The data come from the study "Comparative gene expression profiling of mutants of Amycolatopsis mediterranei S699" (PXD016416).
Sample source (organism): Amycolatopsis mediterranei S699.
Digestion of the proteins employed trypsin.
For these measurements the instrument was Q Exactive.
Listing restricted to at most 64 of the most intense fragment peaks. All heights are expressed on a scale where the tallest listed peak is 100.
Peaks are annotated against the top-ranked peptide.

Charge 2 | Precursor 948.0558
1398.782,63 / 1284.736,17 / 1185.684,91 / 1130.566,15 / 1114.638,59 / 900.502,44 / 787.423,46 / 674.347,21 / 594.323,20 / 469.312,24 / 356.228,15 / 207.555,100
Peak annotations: y(3)-H2O 356.228; b(7)-NH3 594.323; y(5) 674.347; y(6) 787.423; y(7) 900.502; y(9) 1114.638; y(10) 1185.684; y(11) 1284.736; y(12) 1398.782
Putative peptide: VGLGGLNVATIILNE(cam)QVK (confidence 40%)